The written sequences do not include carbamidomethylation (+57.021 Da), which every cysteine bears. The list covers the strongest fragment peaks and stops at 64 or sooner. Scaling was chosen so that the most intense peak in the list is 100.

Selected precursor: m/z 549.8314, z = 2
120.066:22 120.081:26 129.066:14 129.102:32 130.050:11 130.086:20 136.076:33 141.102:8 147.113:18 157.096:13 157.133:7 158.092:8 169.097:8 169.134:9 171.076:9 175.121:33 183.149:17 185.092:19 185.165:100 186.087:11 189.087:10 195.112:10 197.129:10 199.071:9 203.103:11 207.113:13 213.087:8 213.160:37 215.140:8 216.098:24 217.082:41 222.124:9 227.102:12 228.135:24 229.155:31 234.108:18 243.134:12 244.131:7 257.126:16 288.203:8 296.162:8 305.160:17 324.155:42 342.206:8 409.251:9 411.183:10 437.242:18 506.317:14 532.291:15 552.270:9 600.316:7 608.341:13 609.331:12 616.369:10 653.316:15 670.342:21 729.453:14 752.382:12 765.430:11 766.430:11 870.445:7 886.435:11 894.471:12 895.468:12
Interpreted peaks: 147.113 y1, 616.369 y5, 729.453 y6, 129.066 b2, 257.126 b3, 129.102 y1-H2O, 130.086 y1-NH3
Possible peptides:
- AGQIIEIVQK: highly likely, 90%
Chemical formula: C49H87N13O15
Error: +3.4 ppm
Bonds covered: 5 of 9
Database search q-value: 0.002
Residues the ladder does not order: A1-G2, E6-Q9

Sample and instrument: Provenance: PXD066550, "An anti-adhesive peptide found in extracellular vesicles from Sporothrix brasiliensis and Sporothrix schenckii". Species sampled: Sporothrix sp. Cleavage enzyme: trypsin. MS instrument: Orbitrap Exploris 480 | fragmentation: HCD.